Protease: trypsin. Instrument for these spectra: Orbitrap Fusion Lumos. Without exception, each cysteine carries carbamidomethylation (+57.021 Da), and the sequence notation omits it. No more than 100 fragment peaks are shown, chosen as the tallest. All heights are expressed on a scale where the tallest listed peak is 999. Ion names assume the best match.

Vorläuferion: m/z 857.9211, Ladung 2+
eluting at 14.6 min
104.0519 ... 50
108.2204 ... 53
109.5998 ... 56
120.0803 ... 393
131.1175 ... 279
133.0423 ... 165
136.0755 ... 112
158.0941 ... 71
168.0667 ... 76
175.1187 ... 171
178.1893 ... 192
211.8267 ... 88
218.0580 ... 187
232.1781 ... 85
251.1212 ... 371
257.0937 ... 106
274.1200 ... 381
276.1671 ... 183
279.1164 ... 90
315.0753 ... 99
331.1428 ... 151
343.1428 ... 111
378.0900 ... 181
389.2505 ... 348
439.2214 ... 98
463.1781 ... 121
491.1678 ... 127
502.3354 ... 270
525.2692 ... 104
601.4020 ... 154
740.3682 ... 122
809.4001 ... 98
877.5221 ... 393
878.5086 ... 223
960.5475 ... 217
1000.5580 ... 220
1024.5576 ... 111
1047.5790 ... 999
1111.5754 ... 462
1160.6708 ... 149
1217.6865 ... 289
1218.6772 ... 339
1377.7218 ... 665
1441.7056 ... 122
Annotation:
104.0519 → Imm-M
120.0803 → Imm-F
133.0423 → Imm-C(cam)
158.0941 → y1-17
175.1187 → y1
274.1200 → b2
276.1671 → y2
331.1428 → internal CGL
378.0900 → internal CCG
389.2505 → y3
463.1781 → a4
491.1678 → b4
502.3354 → y4
601.4020 → y5
877.5221 → y7
960.5475 → y8-64
1024.5576 → y8
1047.5790 → y9-64
1111.5754 → y9
1160.6708 → y10-64
1217.6865 → y11-64
1377.7218 → y12-64
1441.7056 → y12
Proposed sequence: LCCGLSM(ox)FEVILTR, near certain, 98%
PTMs: oxidation on M7
Chemical formula: C73H123N19O22S3
Error: +1.4 ppm
Share of listed intensity explained: 67%
Observed mass: 1713.828 Da